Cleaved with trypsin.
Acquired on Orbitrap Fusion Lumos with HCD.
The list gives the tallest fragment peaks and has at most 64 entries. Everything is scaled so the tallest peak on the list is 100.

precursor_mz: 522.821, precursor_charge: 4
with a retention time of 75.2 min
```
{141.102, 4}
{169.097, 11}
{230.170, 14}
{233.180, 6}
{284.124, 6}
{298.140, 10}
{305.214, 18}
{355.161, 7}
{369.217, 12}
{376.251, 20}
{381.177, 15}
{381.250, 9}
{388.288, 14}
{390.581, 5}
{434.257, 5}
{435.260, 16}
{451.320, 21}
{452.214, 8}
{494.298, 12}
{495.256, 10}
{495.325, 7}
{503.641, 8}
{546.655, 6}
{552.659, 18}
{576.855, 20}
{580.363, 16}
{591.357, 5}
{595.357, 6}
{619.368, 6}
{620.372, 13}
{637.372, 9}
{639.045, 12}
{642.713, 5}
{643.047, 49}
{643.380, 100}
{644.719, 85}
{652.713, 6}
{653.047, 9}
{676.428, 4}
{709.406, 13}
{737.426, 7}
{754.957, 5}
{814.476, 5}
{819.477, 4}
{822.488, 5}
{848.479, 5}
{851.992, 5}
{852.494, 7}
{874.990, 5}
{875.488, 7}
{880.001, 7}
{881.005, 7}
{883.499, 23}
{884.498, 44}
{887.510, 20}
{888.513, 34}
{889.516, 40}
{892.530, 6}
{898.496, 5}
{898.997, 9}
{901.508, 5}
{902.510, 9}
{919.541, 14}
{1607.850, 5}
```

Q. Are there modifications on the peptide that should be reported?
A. Yes: a TMTpro tag on the N-terminus, a TMTpro tag on K4 and a TMTpro tag on K9.

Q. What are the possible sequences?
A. (+304.21)-RFEK(+304.21)PLEEK(+304.21) (prob. 99%)

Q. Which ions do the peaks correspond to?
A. 451.320 = y1, 580.363 = y2, 709.406 = y3, 822.488 = y4, 919.541 = y5, 676.428 = y6^2, 494.298 = y7^3, 814.476 = y8^2, 737.426 = b3, 369.217 = b3^2, 390.581 = b4^3, 754.957 = b7^2, 503.641 = b7^3, 819.477 = b8^2, 546.655 = b8^3, 902.510 = y5-NH3, 591.357 = b2-NH3, 576.855 = b4-NH3^2, 305.214 = whole tag